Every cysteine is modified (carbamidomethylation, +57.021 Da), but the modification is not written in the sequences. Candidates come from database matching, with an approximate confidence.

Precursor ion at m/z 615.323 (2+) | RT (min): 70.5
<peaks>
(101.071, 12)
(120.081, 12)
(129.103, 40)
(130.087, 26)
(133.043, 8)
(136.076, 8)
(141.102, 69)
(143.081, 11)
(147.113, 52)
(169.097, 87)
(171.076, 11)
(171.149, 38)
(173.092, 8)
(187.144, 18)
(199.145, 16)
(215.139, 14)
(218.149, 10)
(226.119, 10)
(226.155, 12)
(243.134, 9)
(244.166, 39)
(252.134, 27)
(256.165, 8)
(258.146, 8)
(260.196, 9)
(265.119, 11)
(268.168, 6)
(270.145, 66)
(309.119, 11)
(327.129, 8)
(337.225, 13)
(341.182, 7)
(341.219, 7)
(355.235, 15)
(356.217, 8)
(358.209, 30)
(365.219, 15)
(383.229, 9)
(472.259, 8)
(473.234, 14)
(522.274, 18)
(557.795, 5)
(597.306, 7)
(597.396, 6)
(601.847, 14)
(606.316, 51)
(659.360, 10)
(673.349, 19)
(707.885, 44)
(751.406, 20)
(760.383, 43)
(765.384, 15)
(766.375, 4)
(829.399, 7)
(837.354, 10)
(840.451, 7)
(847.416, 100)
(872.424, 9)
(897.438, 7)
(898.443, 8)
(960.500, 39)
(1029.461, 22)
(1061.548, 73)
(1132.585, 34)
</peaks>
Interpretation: PATLSSSLDNPK (confidence 99%)
Mods: none
Matched intensity: 69%
Bond coverage: 10 of 11
Source protein: Serine/threonine-protein kinase LMTK2 (LMTK2, Q8IWU2)
Species: Homo sapiens
Identified fragments:
<peaks>
(101.071, 12) [?]
(120.081, 12) [?]
(129.103, 40) [y1-H2O]
(130.087, 26) [y1-NH3]
(133.043, 8) [?]
(136.076, 8) [?]
(141.102, 69) [a2]
(143.081, 11) [?]
(147.113, 52) [y1]
(169.097, 87) [b2]
(171.076, 11) [?]
(171.149, 38) [?]
(173.092, 8) [int(AT)]
(187.144, 18) [int(TL-CO)]
(199.145, 16) [?]
(215.139, 14) [int(TL)]
(218.149, 10) [?]
(226.119, 10) [?]
(226.155, 12) [y2-H2O]
(243.134, 9) [?]
(244.166, 39) [y2]
(252.134, 27) [b3-H2O]
(256.165, 8) [?]
(258.146, 8) [?]
(260.196, 9) [?]
(265.119, 11) [?]
(268.168, 6) [?]
(270.145, 66) [b3]
(309.119, 11) [?]
(327.129, 8) [int(DNP)]
(337.225, 13) [?]
(341.182, 7) [y3-NH3]
(341.219, 7) [?]
(355.235, 15) [a4]
(356.217, 8) [?]
(358.209, 30) [y3]
(365.219, 15) [b4-H2O]
(383.229, 9) [b4]
(472.259, 8) [?]
(473.234, 14) [y4]
(522.274, 18) [y10-H2O^2]
(557.795, 5) [y11-H2O^2]
(597.306, 7) [?]
(597.396, 6) [?]
(601.847, 14) [?]
(606.316, 51) [p-H2O^2]
(659.360, 10) [?]
(673.349, 19) [y6]
(707.885, 44) [?]
(751.406, 20) [?]
(760.383, 43) [y7]
(765.384, 15) [?]
(766.375, 4) [?]
(829.399, 7) [y8-H2O]
(837.354, 10) [?]
(840.451, 7) [?]
(847.416, 100) [y8]
(872.424, 9) [?]
(897.438, 7) [?]
(898.443, 8) [?]
(960.500, 39) [y9]
(1029.461, 22) [?]
(1061.548, 73) [y10]
(1132.585, 34) [y11]
</peaks>

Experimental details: Derived from Homo sapiens. Sample conditions: material: colorectal tissue, microdissected cells (FFPE); clinical group: normal mucosa. The sample was digested using trypsin. Fragmentation technique: HCD.